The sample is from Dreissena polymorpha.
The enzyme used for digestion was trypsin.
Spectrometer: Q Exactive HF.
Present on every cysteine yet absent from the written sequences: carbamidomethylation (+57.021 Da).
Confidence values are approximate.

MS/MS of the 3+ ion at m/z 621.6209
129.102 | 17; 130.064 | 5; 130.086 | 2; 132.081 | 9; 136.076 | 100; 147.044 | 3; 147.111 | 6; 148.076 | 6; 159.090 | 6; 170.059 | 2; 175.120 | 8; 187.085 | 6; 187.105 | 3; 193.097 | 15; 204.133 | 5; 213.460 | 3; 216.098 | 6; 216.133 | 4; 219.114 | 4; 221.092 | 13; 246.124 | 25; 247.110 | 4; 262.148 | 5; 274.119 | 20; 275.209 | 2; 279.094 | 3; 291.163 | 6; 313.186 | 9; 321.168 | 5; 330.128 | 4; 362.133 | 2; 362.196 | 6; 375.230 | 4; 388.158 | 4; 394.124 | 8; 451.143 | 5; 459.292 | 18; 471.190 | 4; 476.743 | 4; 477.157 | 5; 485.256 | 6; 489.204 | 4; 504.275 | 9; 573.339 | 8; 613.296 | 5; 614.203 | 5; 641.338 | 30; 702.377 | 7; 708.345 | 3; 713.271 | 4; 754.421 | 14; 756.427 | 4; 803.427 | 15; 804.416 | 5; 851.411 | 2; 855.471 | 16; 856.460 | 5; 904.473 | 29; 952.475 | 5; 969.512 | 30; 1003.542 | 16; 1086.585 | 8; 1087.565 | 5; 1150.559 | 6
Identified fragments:
| m/z | ion |
|---|---|
| 147.111 | y1 |
| 275.209 | y2 |
| 459.292 | y4 |
| 573.339 | y5 |
| 702.377 | y6 |
| 803.427 | y7 |
| 904.473 | y8 |
| 1003.542 | y9 |
| 1150.559 | y10 |
| 221.092 | b2 |
| 614.203 | b5 |
| 713.271 | b6 |
| 129.102 | y1-H2O |
| 130.086 | y1-NH3 |
| 1086.585 | y10-CH4SO |
| 193.097 | a2 |
| 216.133 | int(SK) |
| 219.114 | int(VM[Oxidation]-CO) |
| 247.110 | int(VM[Oxidation]) |
| 313.186 | int(PSK) |
| 330.128 | int(DDV) |
| 394.124 | int(YDD) |
| 451.143 | int(GYDD) |
| 136.076 | imm Y |
Rank 1: YGYDDVM[Oxidation]VTTENPSKK
How sure: firm, 99%
Elemental formula: C80H123N19O30S
Calculated monoisotopic mass: 1861.8404 Da
Precursor error: +0.3 ppm
Explained intensity: 51%
Bonds covered: 11 of 15
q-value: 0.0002
Species: Dreissena polymorpha
Observed mass: 1861.841 Da